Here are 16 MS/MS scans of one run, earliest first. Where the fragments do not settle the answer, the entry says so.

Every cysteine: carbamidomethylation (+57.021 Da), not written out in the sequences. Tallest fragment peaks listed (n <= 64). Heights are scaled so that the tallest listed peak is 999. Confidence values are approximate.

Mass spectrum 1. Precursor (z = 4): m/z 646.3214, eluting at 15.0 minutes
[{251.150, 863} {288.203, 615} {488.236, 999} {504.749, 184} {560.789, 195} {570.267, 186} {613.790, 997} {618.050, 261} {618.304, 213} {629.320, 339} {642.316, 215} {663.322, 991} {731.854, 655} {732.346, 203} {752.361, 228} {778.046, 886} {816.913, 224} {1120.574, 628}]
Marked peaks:
488.236,y12 3+
613.790,y10 2+
663.322,y11 2+
778.046,y20 3+
251.150,b2
731.854,y12 2+
1120.574,b10
288.203,y2
629.320,b11 2+
618.050,y21 4+
752.361,b6
816.913,y14 2+
618.304,y21 4+ 13C
560.789,b10 2+
570.267,y9 2+
Matches:
1) LHTERDTPGIHVSGHPCRDELR [strong]

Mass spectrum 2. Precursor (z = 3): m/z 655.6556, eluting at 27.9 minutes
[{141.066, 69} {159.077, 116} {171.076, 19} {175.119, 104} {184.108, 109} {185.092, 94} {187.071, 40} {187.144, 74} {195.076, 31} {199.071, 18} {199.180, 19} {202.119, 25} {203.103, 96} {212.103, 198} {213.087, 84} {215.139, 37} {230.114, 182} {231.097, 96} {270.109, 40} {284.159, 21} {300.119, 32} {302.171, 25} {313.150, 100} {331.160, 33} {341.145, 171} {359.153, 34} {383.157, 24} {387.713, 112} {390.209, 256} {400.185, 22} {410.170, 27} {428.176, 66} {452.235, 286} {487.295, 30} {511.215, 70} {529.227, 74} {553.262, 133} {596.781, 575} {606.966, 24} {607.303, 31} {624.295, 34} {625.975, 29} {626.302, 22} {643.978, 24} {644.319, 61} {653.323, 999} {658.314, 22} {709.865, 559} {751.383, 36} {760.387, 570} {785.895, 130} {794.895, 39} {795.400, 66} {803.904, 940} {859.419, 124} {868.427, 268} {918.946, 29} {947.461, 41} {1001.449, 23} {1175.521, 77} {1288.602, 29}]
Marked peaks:
653.323,y12 2+
803.904,y15 2+
596.781,y11 2+
760.387,y14 2+
709.865,y13 2+
452.235,y8 2+
868.427,y16 2+
390.209,y4
212.103,b3-H2O
230.114,b3
341.145,b4-H2O
553.262,y10 2+
859.419,y16-H2O 2+
159.077,internal GT
387.713,y7 2+
175.119,y1
231.097,internal TE
203.103,internal TE-CO
213.087,internal TE-H2O
1175.521,y11-NH3
529.227,b6-H2O
187.144,internal TI-CO
141.066,internal GT-H2O
428.176,b5-H2O
795.400,y15-H2O 2+ 13C
947.461,b10
794.895,y15-H2O 2+
215.139,internal TI
751.383,y14-H2O 2+
359.153,b4
331.160,a4
918.946,y17 2+
1288.602,y12-NH3
302.171,internal STI
202.119,a3
284.159,internal STI-H2O
Matches:
1) AGTESTIISSDELRDSAGR [very strong]

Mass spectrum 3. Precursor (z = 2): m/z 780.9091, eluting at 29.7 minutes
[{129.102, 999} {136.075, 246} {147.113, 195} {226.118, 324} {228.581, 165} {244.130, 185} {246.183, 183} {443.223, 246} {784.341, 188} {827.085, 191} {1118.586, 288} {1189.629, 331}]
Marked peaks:
129.102,y1-H2O
1189.629,y11
1118.586,y10
443.223,b5
147.113,y1
784.341,b8-H2O
244.130,internal DK
246.183,y2
Matches:
1) GADKAETETLEAVVK [strong]

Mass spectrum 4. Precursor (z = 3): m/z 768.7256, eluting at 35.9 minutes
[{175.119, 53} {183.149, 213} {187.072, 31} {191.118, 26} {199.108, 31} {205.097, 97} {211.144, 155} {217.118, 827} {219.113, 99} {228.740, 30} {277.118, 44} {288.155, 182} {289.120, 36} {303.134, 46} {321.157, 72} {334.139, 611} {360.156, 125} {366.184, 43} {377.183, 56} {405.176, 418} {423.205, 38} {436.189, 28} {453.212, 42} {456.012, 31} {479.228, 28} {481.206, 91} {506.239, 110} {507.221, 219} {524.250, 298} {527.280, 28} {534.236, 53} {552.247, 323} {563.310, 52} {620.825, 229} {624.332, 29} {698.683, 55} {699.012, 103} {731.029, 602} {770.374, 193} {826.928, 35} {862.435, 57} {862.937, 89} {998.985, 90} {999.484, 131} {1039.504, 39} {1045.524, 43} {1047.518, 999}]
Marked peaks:
1047.518,y19 2+
731.029,y20 3+
620.825,y10 2+
183.149,a2
770.374,y13 2+
211.144,b2
999.484,y18 2+ 13C
699.012,y19 3+ 13C
998.985,y18 2+
862.937,y15 2+ 13C
862.435,y15 2+
698.683,y19 3+
175.119,y1
563.310,y9 2+
826.928,y14 2+
Matches:
1) IPPGSEALPSDDRYQAAYVVR [strong]

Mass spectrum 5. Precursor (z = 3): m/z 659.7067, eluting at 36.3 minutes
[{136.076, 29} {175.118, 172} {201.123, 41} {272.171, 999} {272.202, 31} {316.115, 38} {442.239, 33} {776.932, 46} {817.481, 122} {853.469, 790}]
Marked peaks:
272.171,y2
853.469,b17 2+
175.118,y1
442.239,internal DVAR
Matches:
1) ARGSNLALAPVVDVARDPR [weak]

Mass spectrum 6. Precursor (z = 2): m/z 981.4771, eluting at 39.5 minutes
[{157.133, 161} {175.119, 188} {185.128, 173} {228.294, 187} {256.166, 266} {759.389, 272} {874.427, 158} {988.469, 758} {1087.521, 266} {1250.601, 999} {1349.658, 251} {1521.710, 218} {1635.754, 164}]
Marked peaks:
1250.601,y11
988.469,y9
759.389,y7
1087.521,y10
256.166,b3
1349.658,y12
1521.710,y14
175.119,y1
185.128,b2
1635.754,y15
157.133,a2
874.427,y8
Matches:
1) ALAANGDVYVNDAFSAAHR [very strong]

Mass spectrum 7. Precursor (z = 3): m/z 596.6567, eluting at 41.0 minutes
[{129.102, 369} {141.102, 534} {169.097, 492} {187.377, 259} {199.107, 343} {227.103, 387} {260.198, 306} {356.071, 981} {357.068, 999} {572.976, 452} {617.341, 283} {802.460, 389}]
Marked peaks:
141.102,a2
169.097,b2
572.976,y16 3+
802.460,y7
129.102,y1-H2O
260.198,y2
617.341,y5
Matches:
1) APETGVNAFVGKDELLK [strong]

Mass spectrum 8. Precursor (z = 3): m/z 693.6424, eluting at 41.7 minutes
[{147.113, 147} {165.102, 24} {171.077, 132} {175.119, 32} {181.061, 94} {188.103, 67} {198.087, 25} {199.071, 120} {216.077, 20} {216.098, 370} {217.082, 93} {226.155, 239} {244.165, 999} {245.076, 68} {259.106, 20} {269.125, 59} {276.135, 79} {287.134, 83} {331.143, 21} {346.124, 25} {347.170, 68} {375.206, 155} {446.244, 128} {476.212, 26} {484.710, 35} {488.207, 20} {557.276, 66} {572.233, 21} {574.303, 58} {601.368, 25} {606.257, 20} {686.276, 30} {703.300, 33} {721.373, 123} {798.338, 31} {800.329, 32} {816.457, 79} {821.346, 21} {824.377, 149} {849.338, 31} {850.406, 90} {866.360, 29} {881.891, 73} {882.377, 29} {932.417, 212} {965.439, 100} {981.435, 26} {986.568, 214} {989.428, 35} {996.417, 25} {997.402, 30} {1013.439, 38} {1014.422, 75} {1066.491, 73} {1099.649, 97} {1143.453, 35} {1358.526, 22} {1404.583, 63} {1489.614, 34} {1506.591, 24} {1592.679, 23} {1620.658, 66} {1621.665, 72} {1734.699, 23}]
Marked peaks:
244.165,y2
216.098,b2
226.155,y2-H2O
932.417,y15 2+
375.206,y3
824.377,y13 2+
147.113,y1
446.244,y4
721.373,y6
199.071,b2-NH3
965.439,y8
217.082,internal TD
850.406,y7
276.135,internal FQ
881.891,y14 2+
1066.491,y9
347.170,internal FQA
245.076,internal DE
188.103,y3 2+
557.276,y5-NH3
574.303,y5
1013.439,b8
989.428,y16 2+
703.300,b6
849.338,b7-NH3
686.276,b6-NH3
866.360,b7
476.212,internal EFQA
996.417,b8-NH3
198.087,b2-H2O
346.124,internal TDE
331.143,internal QAM
606.257,b10-H2O 2+
488.207,internal TDDR
Matches:
1) TNTDDRYFTDEFQAMPK [very strong]

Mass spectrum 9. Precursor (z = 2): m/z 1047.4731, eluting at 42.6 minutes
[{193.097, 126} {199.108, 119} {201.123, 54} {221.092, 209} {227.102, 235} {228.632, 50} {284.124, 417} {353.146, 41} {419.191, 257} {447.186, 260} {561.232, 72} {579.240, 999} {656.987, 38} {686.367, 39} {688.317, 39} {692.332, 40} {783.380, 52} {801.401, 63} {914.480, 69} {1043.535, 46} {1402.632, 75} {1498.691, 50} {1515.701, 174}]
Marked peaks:
579.240,y6
284.124,internal PEG
447.186,internal PEGY
227.102,internal PE
221.092,internal GY
1515.701,b13
193.097,internal GY-CO
199.108,internal PE-CO
1402.632,b12
561.232,y6-H2O
914.480,b8
801.401,b7
201.123,a2
783.380,b7-H2O
1498.691,b13-NH3
1043.535,b9
353.146,y4
692.332,y7
688.317,b6
Matches:
1) EVSKDELLEEDDLPEGYGG [strong]

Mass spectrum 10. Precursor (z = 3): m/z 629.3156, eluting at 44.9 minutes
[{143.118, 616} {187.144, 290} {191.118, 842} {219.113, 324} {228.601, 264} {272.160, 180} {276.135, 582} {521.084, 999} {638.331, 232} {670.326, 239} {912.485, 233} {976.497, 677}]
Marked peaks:
191.118,a2
976.497,y8
276.135,b3
219.113,b2
670.326,y11 2+
638.331,y11-CH4SO 2+
272.160,internal VTA
Matches:
1) AFGVTAPEHPEIM[Oxidation]AMLR [weak]
2) AFGVTAPEHPEIMAM[Oxidation]LR [very weak]
Localization is not certain.

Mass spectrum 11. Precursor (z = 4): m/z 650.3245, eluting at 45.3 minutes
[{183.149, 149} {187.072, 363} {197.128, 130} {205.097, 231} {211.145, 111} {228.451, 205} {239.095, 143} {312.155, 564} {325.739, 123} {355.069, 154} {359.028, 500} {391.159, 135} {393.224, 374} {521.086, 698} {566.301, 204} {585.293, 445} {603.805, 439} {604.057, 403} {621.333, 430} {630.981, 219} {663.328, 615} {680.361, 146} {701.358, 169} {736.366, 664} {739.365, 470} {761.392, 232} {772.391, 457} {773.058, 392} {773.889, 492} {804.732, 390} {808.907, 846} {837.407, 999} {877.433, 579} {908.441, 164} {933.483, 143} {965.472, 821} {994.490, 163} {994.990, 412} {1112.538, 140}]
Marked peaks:
808.907,y15 2+
736.366,y13-NH3 2+
663.328,y18 3+
877.433,y16 2+
312.155,internal PVD
739.365,y20 3+
772.391,y21 3+
585.293,y16 3+
603.805,y22 4+
604.057,y22 4+ 13C
804.732,y22 3+
187.072,b2
630.981,y17 3+
566.301,y10 2+
994.490,y18 2+
680.361,y12 2+
Matches:
1) DAPVDLPHHAGELDVEREMAGLAR [strong]
Probable co-eluting peptide: ADFGATDLDAFR/2 at m/z 649.80, with b4 391.159, y3 393.224, y5 621.333, y7 837.407, y9 965.472, y10 1112.538

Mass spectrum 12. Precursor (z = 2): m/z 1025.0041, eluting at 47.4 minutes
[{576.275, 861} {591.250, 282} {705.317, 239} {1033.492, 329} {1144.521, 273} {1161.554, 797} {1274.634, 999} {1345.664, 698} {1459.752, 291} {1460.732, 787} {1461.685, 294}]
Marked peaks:
1274.634,y11
576.275,y5
1161.554,y10
1345.664,y12
1033.492,y9
591.250,b5
1144.521,y10-NH3
705.317,y6
Matches:
1) SNQNFLALQSQLEGTENR [strong]

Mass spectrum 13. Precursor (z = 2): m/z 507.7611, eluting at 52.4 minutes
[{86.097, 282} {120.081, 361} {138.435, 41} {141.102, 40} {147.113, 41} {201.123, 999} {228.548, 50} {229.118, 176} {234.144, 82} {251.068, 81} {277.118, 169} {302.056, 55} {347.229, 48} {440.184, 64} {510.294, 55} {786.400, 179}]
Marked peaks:
201.123,a2
120.081,Imm-F
86.097,Imm-L/I
786.400,y6
229.118,b2
277.118,internal FE
234.144,y2
440.184,internal FEY
510.294,y4
347.229,y3
147.113,y1
Matches:
1) DIFEYLSK [very strong]

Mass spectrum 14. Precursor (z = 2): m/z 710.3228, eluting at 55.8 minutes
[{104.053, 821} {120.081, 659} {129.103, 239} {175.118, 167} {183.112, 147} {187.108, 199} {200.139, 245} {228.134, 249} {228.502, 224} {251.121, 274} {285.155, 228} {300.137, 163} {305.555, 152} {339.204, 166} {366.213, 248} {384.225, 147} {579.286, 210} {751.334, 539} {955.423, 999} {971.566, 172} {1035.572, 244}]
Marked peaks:
955.423,y9
104.053,Imm-M
120.081,Imm-F
751.334,y7
579.286,y5
187.108,b2
175.118,y1
300.137,b3-H2O
Matches:
1) VSMFGFGDGFAER [strong]

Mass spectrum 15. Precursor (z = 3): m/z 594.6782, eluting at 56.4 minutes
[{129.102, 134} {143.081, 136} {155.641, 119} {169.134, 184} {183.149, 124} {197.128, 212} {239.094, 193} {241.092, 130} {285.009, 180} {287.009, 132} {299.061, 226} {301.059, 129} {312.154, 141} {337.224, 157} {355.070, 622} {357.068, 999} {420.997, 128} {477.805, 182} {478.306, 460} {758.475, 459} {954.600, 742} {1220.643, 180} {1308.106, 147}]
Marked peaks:
954.600,y9
758.475,y7
477.805,y9 2+
1220.643,b12-H2O
312.154,internal PVD
143.081,b2
129.102,y1-H2O
Matches:
1) AAGCELLLPVDVVVAKK [weak]

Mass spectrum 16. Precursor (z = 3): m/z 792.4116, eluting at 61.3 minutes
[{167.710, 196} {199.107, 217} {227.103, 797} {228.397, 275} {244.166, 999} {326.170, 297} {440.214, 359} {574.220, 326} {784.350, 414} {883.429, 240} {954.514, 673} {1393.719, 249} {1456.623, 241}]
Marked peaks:
244.166,y2
227.103,internal PE
954.514,y9
784.350,b7
440.214,internal PEVN
574.220,b5
326.170,internal VPE
1393.719,y13
883.429,b8
199.107,internal PE-CO
Matches:
1) M[Oxidation]DPDVPLVVPEVNPEAVNSIPK [strong]

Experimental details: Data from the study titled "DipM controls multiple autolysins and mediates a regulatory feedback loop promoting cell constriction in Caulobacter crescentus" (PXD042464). Sample source (organism): Caulobacter vibrioides. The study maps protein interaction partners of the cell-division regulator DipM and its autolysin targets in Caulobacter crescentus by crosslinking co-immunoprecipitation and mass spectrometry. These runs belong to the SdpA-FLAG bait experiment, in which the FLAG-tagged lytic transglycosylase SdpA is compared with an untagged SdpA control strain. Sample conditions: strain: NA1000 derivative; material: cells; extract: anti-FLAG co-immunoprecipitation after formaldehyde crosslinking. The protein sample was treated with trypsin for digestion. The peptide ions were fragmented by HCD; the mass spectrometer was Q Exactive Plus.